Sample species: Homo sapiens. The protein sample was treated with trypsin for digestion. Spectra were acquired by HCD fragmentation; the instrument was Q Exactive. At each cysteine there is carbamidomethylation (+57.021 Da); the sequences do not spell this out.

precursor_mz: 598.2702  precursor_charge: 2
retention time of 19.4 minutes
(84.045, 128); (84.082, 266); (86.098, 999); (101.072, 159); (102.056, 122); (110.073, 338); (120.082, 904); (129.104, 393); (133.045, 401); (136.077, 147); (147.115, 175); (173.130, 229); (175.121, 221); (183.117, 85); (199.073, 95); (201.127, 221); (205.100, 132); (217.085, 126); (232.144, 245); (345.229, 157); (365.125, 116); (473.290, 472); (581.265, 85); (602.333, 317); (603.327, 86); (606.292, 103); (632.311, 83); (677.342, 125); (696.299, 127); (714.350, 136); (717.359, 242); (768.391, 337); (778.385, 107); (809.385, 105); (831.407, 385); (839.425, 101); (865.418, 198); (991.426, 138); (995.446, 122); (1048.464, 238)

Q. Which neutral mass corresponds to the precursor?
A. The neutral mass is 1194.526 Da, from (m/z − 1.00728) × 2.

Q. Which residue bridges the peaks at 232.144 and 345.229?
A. Peak-to-peak difference 113.085; matches leucine or isoleucine (L/I), residue mass 113.084.

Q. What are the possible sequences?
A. FGCNDEGALGR
Reliability: confident, 99%

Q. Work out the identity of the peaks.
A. 84.045 [imm(E-H2O)], 86.098 [imm(L/I)], 102.056 [imm(E)], 120.082 [imm(F)], 133.045 [imm(C(cam))], 175.121 [y1], 205.100 [b2], 232.144 [y2], 345.229 [y3], 473.290 [y5], 602.333 [y6], 717.359 [y7], 831.407 [y8], 1048.464 [y10]

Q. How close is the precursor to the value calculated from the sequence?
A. The expected m/z is 598.2617, making the error +14.3 ppm.

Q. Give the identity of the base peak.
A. Ion imm(L/I) is the peak at m/z 86.098: the immonium ion of leucine or isoleucine.